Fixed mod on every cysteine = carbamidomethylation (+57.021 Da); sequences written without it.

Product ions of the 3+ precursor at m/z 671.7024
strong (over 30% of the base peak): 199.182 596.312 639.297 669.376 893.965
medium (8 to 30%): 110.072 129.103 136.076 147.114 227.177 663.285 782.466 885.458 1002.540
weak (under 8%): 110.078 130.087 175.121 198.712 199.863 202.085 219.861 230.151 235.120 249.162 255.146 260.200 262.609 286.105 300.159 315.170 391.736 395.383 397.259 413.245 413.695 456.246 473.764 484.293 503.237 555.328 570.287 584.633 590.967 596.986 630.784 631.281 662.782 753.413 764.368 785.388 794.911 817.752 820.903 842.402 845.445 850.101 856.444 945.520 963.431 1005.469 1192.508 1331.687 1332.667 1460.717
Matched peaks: 893.965 = y(16)²⁺; 199.182 = a(2); 669.376 = y(6); 596.312 = y(16)³⁺; 782.466 = y(7); 129.103 = y(1)-H2O; 227.177 = b(2); 110.072 = imm. H; 885.458 = y(16)-NH3²⁺; 1002.540 = y(9); 136.076 = imm. Y; 147.114 = y(1); 1460.717 = y(13); 555.328 = y(5); 794.911 = y(14)²⁺; 260.200 = y(2); 484.293 = y(4); 1331.687 = y(12); 945.520 = y(8); 397.259 = y(3); 130.087 = y(1)-NH3; 845.445 = y(15)²⁺; 456.246 = internal-PTKE; 391.736 = y(7)²⁺; 230.151 = internal-TK
Peptide: LIPTKENNTGYINASHIK
Probability correct: 99%
Alternatives: none
Bonds covered: 14 of 17 | Protein match: Tyrosine-protein phosphatase non-receptor type 14 (PTPN14, Q15678) | Residues: 952-969 | Residues whose order the peaks leave open: N7-T9

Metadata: Organism(s): Homo sapiens. The peptide ions were fragmented by HCD.